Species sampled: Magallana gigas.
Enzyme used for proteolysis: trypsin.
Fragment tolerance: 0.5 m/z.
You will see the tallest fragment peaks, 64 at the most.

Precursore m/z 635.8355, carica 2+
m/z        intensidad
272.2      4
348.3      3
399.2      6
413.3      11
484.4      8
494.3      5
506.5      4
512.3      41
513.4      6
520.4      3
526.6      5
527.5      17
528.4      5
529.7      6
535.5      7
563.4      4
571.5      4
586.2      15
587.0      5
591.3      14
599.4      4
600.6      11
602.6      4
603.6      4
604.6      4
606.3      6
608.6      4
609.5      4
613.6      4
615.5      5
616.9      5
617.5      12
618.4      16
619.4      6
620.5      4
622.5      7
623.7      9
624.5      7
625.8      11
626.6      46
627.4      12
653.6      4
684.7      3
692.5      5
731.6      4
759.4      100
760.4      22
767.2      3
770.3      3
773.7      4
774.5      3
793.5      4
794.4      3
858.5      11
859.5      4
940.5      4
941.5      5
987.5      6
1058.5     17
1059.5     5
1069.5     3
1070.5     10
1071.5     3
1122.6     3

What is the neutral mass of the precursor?
1269.656 Da, i.e. (m/z − 1.00728) × 2.

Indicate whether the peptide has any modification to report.
No reportable modification.

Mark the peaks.
b4 (413.3), a5 (484.4), b5 (512.3), b5 M+1 (513.4), y12²⁺ (586.2), y6 (591.3), b6 (609.5), prec-H2O²⁺ (626.6), y8 (759.4), y8 M+1 (760.4), y9 (858.5), y9 M+1 (859.5), y10 (987.5), y11 (1058.5), y11 M+1 (1059.5)

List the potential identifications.
VIAEVPAADNGSK
Chance of being right: 99%

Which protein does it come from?
Programmed cell death protein 10 dimerisation domain-containing protein (A0A8W8IU18), residues 145 to 157; the same sequence is also encoded elsewhere (other genes: 1).

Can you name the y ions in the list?
y6, y8, y9, y10, y11 and y12.

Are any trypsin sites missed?
None were missed.

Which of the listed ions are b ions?
b4, b5 and b6.